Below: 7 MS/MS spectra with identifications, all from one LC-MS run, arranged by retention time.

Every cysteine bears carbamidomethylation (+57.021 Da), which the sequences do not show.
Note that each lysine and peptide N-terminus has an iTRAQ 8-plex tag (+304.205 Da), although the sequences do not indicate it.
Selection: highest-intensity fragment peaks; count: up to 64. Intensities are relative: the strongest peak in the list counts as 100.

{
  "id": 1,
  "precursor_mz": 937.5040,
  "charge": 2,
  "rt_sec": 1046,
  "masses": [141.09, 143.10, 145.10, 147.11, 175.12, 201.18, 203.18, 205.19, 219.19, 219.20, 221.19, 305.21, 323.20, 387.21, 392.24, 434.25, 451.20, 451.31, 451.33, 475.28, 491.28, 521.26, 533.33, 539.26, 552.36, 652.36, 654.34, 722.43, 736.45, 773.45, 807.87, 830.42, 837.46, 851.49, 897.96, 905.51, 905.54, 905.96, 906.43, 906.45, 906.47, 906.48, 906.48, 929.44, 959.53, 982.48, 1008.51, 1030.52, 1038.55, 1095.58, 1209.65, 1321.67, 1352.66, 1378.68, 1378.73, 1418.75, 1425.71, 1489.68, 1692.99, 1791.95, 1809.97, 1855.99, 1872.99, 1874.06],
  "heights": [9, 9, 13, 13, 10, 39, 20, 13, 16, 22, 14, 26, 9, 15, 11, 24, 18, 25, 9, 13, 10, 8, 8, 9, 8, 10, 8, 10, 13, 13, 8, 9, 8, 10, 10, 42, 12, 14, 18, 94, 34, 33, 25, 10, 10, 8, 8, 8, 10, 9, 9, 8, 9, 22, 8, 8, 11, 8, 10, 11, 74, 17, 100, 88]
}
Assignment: SM[Oxidation]LGQWEEAAK (0.90)
Explained peaks: 451.31 -> y1, 722.43 -> y4, 851.49 -> y5, 392.24 -> b1, 652.36 -> b3, 1352.66 -> b9, 1418.75 -> y10-CH4SO, 475.28 -> b2-CH4SO, 521.26 -> b2-H2O

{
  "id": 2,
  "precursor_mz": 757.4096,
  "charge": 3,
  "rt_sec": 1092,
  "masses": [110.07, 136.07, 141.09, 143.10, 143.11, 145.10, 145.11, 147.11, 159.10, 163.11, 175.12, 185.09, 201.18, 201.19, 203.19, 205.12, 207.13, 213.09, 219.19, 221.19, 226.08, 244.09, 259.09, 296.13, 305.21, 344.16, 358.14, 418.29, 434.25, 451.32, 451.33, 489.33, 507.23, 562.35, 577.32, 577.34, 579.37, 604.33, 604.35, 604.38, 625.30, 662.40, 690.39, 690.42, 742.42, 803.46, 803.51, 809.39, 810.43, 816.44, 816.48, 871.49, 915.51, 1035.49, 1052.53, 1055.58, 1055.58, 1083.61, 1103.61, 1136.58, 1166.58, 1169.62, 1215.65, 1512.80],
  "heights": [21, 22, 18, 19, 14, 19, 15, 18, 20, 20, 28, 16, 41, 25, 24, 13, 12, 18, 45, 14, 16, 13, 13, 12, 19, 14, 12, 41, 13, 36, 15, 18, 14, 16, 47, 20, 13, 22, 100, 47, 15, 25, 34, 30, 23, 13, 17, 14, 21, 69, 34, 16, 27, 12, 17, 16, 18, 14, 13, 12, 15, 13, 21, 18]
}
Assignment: LADPDVVSNPSEYQK (0.99)
Explained peaks: 451.32 -> y1, 579.37 -> y2, 871.49 -> y4, 1055.58 -> y6, 1169.62 -> y7, 418.29 -> b1, 489.33 -> b2, 604.35 -> b3, 816.44 -> b5, 915.51 -> b6, 1215.65 -> b9, 562.35 -> y2-NH3, 1083.61 -> b8-H2O, 136.07 -> imm(Y)

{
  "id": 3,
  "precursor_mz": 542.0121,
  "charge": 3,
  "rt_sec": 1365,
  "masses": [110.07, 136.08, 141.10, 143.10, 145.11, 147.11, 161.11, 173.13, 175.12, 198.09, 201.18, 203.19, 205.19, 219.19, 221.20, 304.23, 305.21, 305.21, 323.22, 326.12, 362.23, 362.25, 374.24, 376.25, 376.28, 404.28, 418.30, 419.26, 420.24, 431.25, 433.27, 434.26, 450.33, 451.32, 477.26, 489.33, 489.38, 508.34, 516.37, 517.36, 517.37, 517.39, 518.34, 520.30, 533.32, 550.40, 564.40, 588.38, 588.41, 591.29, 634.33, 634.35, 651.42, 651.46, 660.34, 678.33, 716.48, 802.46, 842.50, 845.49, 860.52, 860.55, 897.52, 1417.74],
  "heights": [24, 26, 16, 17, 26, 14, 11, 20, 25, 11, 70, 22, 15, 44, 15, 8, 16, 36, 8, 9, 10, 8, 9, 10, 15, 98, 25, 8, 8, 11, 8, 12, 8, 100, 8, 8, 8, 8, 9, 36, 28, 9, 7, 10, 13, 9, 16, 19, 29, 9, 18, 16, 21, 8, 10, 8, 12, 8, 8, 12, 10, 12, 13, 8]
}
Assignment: VLAQSGLSLK (0.99)
Explained peaks: 451.32 -> y1, 564.40 -> y2, 651.42 -> y3, 404.28 -> b1, 517.36 -> b2, 588.41 -> b3, 860.52 -> b6, 842.50 -> b6-H2O, 376.28 -> a1, 305.21 -> cleaved tag

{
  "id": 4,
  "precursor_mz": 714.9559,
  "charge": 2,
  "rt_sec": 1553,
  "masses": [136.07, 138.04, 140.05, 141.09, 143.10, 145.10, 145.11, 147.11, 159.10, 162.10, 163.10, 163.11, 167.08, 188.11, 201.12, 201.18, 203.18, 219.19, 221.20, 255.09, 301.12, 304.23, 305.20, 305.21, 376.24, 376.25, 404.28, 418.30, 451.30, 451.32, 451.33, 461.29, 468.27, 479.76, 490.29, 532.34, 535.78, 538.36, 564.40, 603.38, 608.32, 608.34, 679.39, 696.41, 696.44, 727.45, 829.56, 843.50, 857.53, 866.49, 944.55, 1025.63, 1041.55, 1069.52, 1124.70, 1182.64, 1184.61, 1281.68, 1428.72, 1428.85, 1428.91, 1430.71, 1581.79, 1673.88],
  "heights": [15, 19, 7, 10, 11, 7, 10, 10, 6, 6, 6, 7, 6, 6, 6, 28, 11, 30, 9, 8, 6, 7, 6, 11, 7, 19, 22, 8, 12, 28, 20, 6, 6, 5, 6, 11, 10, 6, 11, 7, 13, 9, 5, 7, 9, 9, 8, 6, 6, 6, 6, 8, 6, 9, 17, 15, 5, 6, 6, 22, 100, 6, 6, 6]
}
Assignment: VGAFSVLK (0.90)
Explained peaks: 451.32 -> y1, 564.40 -> y2, 1025.63 -> y7, 404.28 -> b1, 461.29 -> b2, 532.34 -> b3, 1428.91 -> parent, 305.21 -> cleaved tag

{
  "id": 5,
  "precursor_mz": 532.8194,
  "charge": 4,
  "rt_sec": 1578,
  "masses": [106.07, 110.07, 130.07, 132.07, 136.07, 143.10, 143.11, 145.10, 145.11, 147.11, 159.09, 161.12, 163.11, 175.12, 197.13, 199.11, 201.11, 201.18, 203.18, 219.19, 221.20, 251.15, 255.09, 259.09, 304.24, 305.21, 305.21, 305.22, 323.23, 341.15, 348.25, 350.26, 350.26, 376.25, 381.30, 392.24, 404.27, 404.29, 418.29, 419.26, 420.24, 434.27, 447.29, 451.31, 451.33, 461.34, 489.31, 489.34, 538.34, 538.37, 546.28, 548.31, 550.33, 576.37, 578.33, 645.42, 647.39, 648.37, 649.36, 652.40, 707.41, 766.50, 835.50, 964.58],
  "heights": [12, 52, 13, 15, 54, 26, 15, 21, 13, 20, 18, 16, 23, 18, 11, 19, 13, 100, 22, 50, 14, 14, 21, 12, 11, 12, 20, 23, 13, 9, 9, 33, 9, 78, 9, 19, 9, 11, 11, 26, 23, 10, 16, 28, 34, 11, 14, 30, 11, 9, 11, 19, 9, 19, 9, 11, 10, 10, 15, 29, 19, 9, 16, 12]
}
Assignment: SALSYFKNASK (0.90)
Explained peaks: 538.34 -> y2, 392.24 -> b1, 576.37 -> b3, 136.07 -> imm(Y), 305.21 -> cleaved tag

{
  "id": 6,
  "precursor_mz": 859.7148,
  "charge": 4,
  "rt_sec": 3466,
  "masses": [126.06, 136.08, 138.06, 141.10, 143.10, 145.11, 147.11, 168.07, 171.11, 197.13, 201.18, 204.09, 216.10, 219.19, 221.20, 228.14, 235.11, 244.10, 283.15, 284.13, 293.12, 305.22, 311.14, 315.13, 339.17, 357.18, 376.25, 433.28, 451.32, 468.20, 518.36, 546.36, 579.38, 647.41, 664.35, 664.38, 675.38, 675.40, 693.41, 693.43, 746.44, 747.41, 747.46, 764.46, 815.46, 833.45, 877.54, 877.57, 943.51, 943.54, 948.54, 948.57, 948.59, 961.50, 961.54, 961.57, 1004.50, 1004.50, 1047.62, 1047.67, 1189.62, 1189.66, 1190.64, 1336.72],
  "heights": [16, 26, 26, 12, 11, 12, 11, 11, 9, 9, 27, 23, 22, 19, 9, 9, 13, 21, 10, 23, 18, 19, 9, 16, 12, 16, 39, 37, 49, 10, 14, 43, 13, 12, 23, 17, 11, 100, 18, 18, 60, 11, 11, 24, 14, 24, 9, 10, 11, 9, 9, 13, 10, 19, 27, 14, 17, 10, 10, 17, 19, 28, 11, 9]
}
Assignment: AGLEASQIDFYEINEAFSVVALANQK (0.99)
Explained peaks: 451.32 -> y1, 579.38 -> y2, 693.43 -> y3, 764.46 -> y4, 877.54 -> y5, 948.57 -> y6, 1047.67 -> y7, 376.25 -> b1, 433.28 -> b2, 546.36 -> b3, 675.40 -> b4, 746.44 -> b5, 833.45 -> b6, 961.54 -> b7, 1189.66 -> b9, 1336.72 -> b10, 815.46 -> b6-H2O, 943.51 -> b7-H2O, 518.36 -> a3, 647.41 -> a4, 171.11 -> internal GL, 235.11 -> internal FS, 244.10 -> internal NE, 293.12 -> internal YE, 311.14 -> internal FY, 315.13 -> internal NEA, 357.18 -> internal QID, 136.08 -> imm(Y), 305.22 -> cleaved tag

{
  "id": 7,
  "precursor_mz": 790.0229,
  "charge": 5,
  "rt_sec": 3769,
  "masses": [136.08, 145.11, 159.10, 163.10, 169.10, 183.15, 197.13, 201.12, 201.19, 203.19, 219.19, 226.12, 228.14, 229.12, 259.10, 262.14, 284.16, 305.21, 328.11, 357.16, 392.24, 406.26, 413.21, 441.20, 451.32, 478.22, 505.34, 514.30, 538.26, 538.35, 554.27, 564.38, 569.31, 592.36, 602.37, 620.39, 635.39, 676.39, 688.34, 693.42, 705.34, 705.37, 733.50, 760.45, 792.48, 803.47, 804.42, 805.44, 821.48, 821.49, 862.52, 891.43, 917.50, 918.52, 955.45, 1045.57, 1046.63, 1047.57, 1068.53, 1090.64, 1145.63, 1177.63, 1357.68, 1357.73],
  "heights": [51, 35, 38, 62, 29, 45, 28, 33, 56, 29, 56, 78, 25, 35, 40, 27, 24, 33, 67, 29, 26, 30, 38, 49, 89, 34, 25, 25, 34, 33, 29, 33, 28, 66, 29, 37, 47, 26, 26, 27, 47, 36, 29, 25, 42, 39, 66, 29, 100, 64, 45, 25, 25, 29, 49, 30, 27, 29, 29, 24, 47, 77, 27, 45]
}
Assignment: SSLTQPQMLVVSDLDDVFVPLPDDLLVNLSESR (0.90)
Explained peaks: 478.22 -> y4, 705.34 -> y6, 804.42 -> y7, 917.50 -> y8, 1145.63 -> y10, 1357.68 -> y12, 392.24 -> b1, 592.36 -> b3, 693.42 -> b4, 821.48 -> b5, 918.52 -> b6, 1177.63 -> b8, 803.47 -> b5-H2O, 564.38 -> a3, 328.11 -> internal PDD, 357.16 -> internal PQM, 441.20 -> internal LPDD, 569.31 -> internal PQMLV, 305.21 -> cleaved tag

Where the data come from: The material is from Arachis hypogaea. The sample: run type: fraction series; material: shell; extract: high-pH reversed-phase peptide fraction; itraq channels: mixed treatment conditions. Proteins were subjected to digestion with trypsin. Run on TripleTOF 5600.